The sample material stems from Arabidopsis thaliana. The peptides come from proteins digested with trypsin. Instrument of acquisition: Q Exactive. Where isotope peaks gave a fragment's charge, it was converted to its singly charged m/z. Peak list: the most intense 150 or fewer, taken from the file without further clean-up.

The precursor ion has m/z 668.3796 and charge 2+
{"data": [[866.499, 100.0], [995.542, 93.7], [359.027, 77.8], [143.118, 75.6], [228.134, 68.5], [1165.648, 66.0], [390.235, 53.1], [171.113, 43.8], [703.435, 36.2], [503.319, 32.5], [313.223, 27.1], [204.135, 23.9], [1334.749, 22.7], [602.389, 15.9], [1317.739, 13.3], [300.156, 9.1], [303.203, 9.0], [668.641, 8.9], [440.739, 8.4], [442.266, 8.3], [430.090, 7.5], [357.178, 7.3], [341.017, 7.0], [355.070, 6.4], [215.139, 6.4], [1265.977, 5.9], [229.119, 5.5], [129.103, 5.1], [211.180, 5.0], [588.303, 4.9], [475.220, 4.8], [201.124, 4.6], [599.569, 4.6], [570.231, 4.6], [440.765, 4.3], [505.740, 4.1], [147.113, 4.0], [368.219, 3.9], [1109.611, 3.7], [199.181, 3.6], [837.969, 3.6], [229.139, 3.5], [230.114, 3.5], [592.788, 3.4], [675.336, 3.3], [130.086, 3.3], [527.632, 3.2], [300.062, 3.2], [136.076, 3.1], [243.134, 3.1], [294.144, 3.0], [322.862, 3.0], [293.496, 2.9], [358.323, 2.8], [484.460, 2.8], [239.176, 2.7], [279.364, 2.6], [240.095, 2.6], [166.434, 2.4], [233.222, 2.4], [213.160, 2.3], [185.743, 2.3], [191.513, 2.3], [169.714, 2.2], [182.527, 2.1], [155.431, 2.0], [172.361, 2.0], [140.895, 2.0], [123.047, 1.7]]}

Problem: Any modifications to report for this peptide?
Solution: No, there is none to report.

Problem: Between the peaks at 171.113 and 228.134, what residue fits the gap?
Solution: Observed difference: 57.021. Matching residue: glycine (G). Residue mass: 57.021.

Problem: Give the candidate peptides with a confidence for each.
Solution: GLGLEYTVISVGK
Confidence: 99%
Other possibilities: none close

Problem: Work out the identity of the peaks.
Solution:
m/z 147.113: y1
m/z 204.135: y2
m/z 303.203: y3
m/z 390.235: y4
m/z 503.319: y5
m/z 602.389: y6
m/z 703.435: y7
m/z 866.499: y8
m/z 995.542: y9
m/z 1165.648: y11
m/z 171.113: b2
m/z 228.134: b3
m/z 129.103: y1-H2O
m/z 130.086: y1-NH3
m/z 143.118: a2
m/z 201.124: int(TV)
m/z 213.160: int(VI)
m/z 215.139: int(LE-CO)
m/z 243.134: int(LE)
m/z 300.156: int(GLE)
m/z 136.076: imm Y
m/z 229.139: b3 iso1

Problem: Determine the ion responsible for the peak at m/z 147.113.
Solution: m/z 147.113 is identified as y1, representing the last residue (K), charge 1+.

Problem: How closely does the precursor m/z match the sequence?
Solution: theoretical_mz=668.3796; error=+0.1 ppm.